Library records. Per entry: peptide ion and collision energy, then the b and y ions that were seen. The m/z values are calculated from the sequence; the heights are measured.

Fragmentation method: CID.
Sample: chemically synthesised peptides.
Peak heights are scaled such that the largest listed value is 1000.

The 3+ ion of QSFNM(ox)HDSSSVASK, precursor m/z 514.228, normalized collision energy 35
  147.113 Th, 10 (y1)
  153.095 Th, 1 (y3(2+))
  202.629 Th, 12 (y4(2+))
  216.098 Th, 36 (b2)
  234.145 Th, 67 (y2)
  246.145 Th, 20 (y5(2+))
  289.661 Th, 32 (y6(2+))
  305.182 Th, 145 (y3)
  333.177 Th, 7 (y7(2+))
  363.166 Th, 17 (b3)
  381.155 Th, 23 (b6(2+))
  390.690 Th, 16 (y8(2+))
  404.250 Th, 104 (y4)
  438.669 Th, 39 (b7(2+))
  459.220 Th, 294 (y9(2+))
  477.209 Th, 15 (b4)
  482.185 Th, 20 (b8(2+))
  491.282 Th, 544 (y5)
  532.737 Th, 556 (y10(2+))
  569.217 Th, 4 (b10(2+))
  578.314 Th, 241 (y6)
  589.759 Th, 1000 (y11(2+))
  624.245 Th, 6 (b5)
  654.270 Th, 23 (b12(2+))
  663.293 Th, 274 (y12(2+))
  665.346 Th, 318 (y7)
  697.786 Th, 94 (b13(2+))
  706.809 Th, 134 (y13(2+))
  761.304 Th, 7 (b6)
  780.373 Th, 203 (y8)
  876.331 Th, 2 (b7)
  917.432 Th, 22 (y9)
  1050.395 Th, 1 (b9)

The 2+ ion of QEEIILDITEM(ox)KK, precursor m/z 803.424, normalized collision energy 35
  258.108 Th, 72 (b2)
  275.208 Th, 32 (y2)
  383.212 Th, 12 (y6(2+))
  387.151 Th, 189 (b3)
  422.243 Th, 195 (y3)
  497.268 Th, 53 (y8(2+))
  500.235 Th, 235 (b4)
  551.286 Th, 166 (y4)
  553.810 Th, 115 (y9(2+))
  610.352 Th, 128 (y10(2+))
  613.319 Th, 237 (b5)
  652.333 Th, 389 (y5)
  674.873 Th, 144 (y11(2+))
  726.403 Th, 154 (b6)
  730.371 Th, 196 (b12(2+))
  739.395 Th, 200 (y12(2+))
  765.417 Th, 1000 (y6)
  841.430 Th, 324 (b7)
  880.444 Th, 604 (y7)
  954.514 Th, 83 (b8)
  993.529 Th, 984 (y8)
  1055.562 Th, 43 (b9)
  1106.613 Th, 583 (y9)
  1184.604 Th, 30 (b10)
  1219.697 Th, 169 (y10)
  1331.640 Th, 32 (b11)
  1348.739 Th, 85 (y11)
  1459.735 Th, 35 (b12)
  1477.782 Th, 10 (y12)

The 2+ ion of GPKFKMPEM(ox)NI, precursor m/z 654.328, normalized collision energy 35
  246.145 Th, 58 (y2)
  283.176 Th, 187 (b3)
  345.194 Th, 2 (b6(2+))
  393.180 Th, 109 (y3)
  430.245 Th, 327 (b4)
  439.709 Th, 4 (y7(2+))
  458.241 Th, 20 (b8(2+))
  513.243 Th, 14 (y8(2+))
  522.223 Th, 51 (y4)
  531.759 Th, 313 (b9(2+))
  558.340 Th, 261 (b5)
  577.291 Th, 517 (y9(2+))
  588.781 Th, 763 (b10(2+))
  619.276 Th, 1000 (y5)
  625.817 Th, 78 (y10(2+))
  689.380 Th, 616 (b6)
  750.316 Th, 453 (y6)
  786.433 Th, 35 (b7)
  878.411 Th, 293 (y7)
  915.476 Th, 157 (b8)
  1025.479 Th, 428 (y8)
  1062.511 Th, 137 (b9)
  1153.574 Th, 56 (y9)
  1176.554 Th, 6 (b10)

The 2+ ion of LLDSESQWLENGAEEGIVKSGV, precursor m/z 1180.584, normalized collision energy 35
  342.202 Th, 17 (b3)
  390.235 Th, 283 (y4)
  429.234 Th, 23 (b4)
  489.303 Th, 370 (y5)
  523.280 Th, 11 (y11(2+))
  558.277 Th, 67 (b5)
  580.301 Th, 22 (y12(2+))
  602.387 Th, 78 (y6)
  645.309 Th, 76 (b6)
  659.409 Th, 345 (y7)
  701.365 Th, 11 (y14(2+))
  773.368 Th, 198 (b7)
  788.451 Th, 407 (y8)
  794.404 Th, 21 (y15(2+))
  858.434 Th, 22 (y16(2+))
  917.494 Th, 430 (y9)
  959.447 Th, 416 (b8)
  966.471 Th, 52 (y18(2+))
  988.531 Th, 170 (y10)
  1009.987 Th, 119 (y19(2+))
  1045.552 Th, 654 (y11)
  1067.500 Th, 144 (y20(2+))
  1072.531 Th, 510 (b9)
  1093.534 Th, 331 (b20(2+))
  1124.042 Th, 117 (y21(2+))
  1159.595 Th, 887 (y12)
  1201.573 Th, 272 (b10)
  1288.638 Th, 1000 (y13)
  1315.616 Th, 270 (b11)
  1372.638 Th, 101 (b12)
  1401.722 Th, 871 (y14)
  1443.675 Th, 224 (b13)
  1572.718 Th, 212 (b14)
  1587.801 Th, 623 (y15)
  1701.760 Th, 237 (b15)
  1715.860 Th, 130 (y16)
  1758.782 Th, 112 (b16)
  1802.892 Th, 257 (y17)
  1871.866 Th, 335 (b17)
  1931.935 Th, 23 (y18)
  1970.934 Th, 369 (b18)

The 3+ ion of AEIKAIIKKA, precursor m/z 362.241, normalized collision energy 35
  201.087 Th, 217 (b2)
  218.150 Th, 44 (y2)
  230.168 Th, 30 (y4(2+))
  257.155 Th, 7 (b5(2+))
  286.710 Th, 7 (y5(2+))
  313.697 Th, 18 (b6(2+))
  314.171 Th, 20 (b3)
  322.229 Th, 20 (y6(2+))
  346.245 Th, 67 (y3)
  370.239 Th, 1 (b7(2+))
  386.276 Th, 91 (y7(2+))
  434.287 Th, 46 (b8(2+))
  442.266 Th, 16 (b4)
  442.818 Th, 1000 (y8(2+))
  459.329 Th, 101 (y4)
  498.334 Th, 125 (b9(2+))
  507.340 Th, 608 (y9(2+))
  513.303 Th, 31 (b5)
  572.413 Th, 18 (y5)
  626.387 Th, 35 (b6)
  643.450 Th, 67 (y6)
  739.471 Th, 4 (b7)
  771.545 Th, 4 (y7)
  867.566 Th, 3 (b8)

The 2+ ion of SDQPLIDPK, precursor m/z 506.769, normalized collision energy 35
  147.113 Th, 6 (y1)
  203.066 Th, 76 (b2)
  236.642 Th, 1 (y4(2+))
  244.166 Th, 457 (y2)
  293.184 Th, 5 (y5(2+))
  331.125 Th, 183 (b3)
  359.193 Th, 645 (y3)
  405.740 Th, 281 (y7(2+))
  428.178 Th, 12 (b4)
  463.253 Th, 14 (y8(2+))
  472.277 Th, 67 (y4)
  541.262 Th, 56 (b5)
  585.361 Th, 35 (y5)
  654.346 Th, 598 (b6)
  682.413 Th, 1000 (y6)
  769.373 Th, 438 (b7)
  810.472 Th, 87 (y7)
  866.425 Th, 1 (b8)
  925.499 Th, 2 (y8)

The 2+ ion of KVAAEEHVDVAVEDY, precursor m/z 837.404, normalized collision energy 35
  297.108 Th, 17 (y2)
  299.208 Th, 17 (b3)
  370.245 Th, 9 (b4)
  383.198 Th, 18 (b7(2+))
  426.151 Th, 66 (y3)
  432.732 Th, 5 (b8(2+))
  490.246 Th, 22 (b9(2+))
  499.287 Th, 40 (b5)
  523.743 Th, 11 (y9(2+))
  525.219 Th, 106 (y4)
  539.780 Th, 100 (b10(2+))
  575.299 Th, 87 (b11(2+))
  588.264 Th, 19 (y10(2+))
  596.256 Th, 62 (y5)
  624.833 Th, 170 (b12(2+))
  628.330 Th, 103 (b6)
  652.786 Th, 93 (y11(2+))
  688.304 Th, 57 (y12(2+))
  689.354 Th, 138 (b13(2+))
  695.325 Th, 52 (y6)
  746.868 Th, 1000 (b14(2+))
  765.389 Th, 75 (b7)
  773.357 Th, 582 (y14(2+))
  864.457 Th, 72 (b8)
  909.420 Th, 11 (y8)
  979.484 Th, 63 (b9)
  1046.479 Th, 19 (y9)
  1078.553 Th, 111 (b10)
  1149.590 Th, 90 (b11)
  1175.521 Th, 41 (y10)
  1248.658 Th, 106 (b12)
  1304.564 Th, 9 (y11)
  1375.601 Th, 4 (y12)
  1377.701 Th, 18 (b13)
  1446.638 Th, 17 (y13)
  1492.728 Th, 9 (b14)
  1545.707 Th, 4 (y14)

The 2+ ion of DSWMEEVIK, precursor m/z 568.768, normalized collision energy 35
  203.066 Th, 54 (b2)
  244.658 Th, 1 (y4(2+))
  260.197 Th, 72 (y2)
  309.179 Th, 1 (y5(2+))
  359.265 Th, 45 (y3)
  374.699 Th, 2 (y6(2+))
  389.146 Th, 223 (b3)
  467.739 Th, 998 (y7(2+))
  488.308 Th, 175 (y4)
  511.255 Th, 44 (y8(2+))
  520.186 Th, 116 (b4)
  617.350 Th, 583 (y5)
  649.229 Th, 70 (b5)
  748.391 Th, 1000 (y6)
  778.271 Th, 35 (b6)
  877.340 Th, 105 (b7)
  934.470 Th, 348 (y7)
  990.424 Th, 219 (b8)
  1021.502 Th, 1 (y8)

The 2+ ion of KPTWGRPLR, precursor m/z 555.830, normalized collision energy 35
  175.119 Th, 162 (y1)
  226.155 Th, 252 (b2)
  257.145 Th, 6 (b4(2+))
  271.182 Th, 17 (y4(2+))
  288.203 Th, 48 (y2)
  299.693 Th, 15 (y5(2+))
  327.203 Th, 25 (b3)
  363.706 Th, 13 (b6(2+))
  385.256 Th, 349 (y3)
  392.732 Th, 76 (y6(2+))
  412.232 Th, 57 (b7(2+))
  443.256 Th, 310 (y7(2+))
  468.774 Th, 103 (b8(2+))
  491.783 Th, 1000 (y8(2+))
  513.282 Th, 84 (b4)
  541.357 Th, 153 (y4)
  570.303 Th, 27 (b5)
  598.378 Th, 177 (y5)
  726.405 Th, 230 (b6)
  784.458 Th, 212 (y6)
  823.457 Th, 10 (b7)
  885.505 Th, 175 (y7)
  936.541 Th, 403 (b8)
  982.558 Th, 50 (y8)